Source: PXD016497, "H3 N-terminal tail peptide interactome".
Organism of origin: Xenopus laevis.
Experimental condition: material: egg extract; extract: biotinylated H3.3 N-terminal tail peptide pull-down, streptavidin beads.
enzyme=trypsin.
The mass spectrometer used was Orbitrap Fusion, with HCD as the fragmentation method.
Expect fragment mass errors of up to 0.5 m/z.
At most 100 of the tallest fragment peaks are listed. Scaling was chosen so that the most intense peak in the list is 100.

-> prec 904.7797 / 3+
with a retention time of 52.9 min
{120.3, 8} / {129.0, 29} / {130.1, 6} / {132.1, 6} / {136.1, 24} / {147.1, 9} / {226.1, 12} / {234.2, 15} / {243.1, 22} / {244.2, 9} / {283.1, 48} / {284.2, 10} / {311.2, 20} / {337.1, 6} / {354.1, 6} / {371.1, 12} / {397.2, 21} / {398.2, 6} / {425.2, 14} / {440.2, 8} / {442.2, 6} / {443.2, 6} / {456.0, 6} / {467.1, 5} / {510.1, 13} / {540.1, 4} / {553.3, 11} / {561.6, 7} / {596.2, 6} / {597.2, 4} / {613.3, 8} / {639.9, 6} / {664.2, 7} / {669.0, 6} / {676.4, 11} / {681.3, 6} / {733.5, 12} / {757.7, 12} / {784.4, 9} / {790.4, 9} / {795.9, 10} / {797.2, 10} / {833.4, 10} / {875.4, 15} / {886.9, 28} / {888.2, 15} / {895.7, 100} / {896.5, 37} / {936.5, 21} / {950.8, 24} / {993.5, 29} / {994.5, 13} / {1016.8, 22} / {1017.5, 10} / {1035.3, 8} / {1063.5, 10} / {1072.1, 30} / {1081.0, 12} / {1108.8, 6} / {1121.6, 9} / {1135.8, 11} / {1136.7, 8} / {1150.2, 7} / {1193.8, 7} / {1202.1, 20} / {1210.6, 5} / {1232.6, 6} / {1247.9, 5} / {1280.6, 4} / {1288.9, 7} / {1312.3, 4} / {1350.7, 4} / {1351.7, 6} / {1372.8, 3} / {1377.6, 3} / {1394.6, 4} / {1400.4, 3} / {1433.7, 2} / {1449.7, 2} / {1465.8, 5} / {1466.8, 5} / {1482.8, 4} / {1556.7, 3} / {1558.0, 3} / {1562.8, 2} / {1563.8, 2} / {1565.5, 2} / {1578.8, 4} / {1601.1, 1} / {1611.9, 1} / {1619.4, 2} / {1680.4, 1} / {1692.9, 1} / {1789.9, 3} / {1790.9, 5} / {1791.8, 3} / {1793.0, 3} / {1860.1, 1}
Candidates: {"FYNQQNQPNLDTQKGPESLLYSK": "99%"}
Modified residues: none | Monoisotopic mass: 2711.3191 Da | Explained intensity: 51% | Bonds covered: 16 of 22 | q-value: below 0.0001 | Protein's organism: Xenopus laevis | Measured neutral mass: 2711.317 Da
Identified fragments: 895.7 is y16++; 283.1 is a2; 993.5 is y9; 129.0 is y1-H2O; 886.9 is y16-NH3++ or y16-H2O++; 136.1 is immonium Y; 1016.8 is y18++; 397.2 is y3; 936.5 is y8; 1202.1 is y21++; 311.2 is b2; 234.2 is y2; 425.2 is b3; 994.5 is y9 13C; 510.1 is y4; 733.5 is y13++; 1081.0 is y19++; 553.3 is b4; 147.1 is y1; 790.4 is y14++; 1121.6 is y10; 664.2 is b5-NH3; 1232.6 is y11-NH3; 398.2 is y3 13C; 681.3 is b5; 1466.8 is y13 13C; 1465.8 is y13; 1350.7 is y12; 1578.8 is y14; 1789.9 is y16; 1692.9 is y15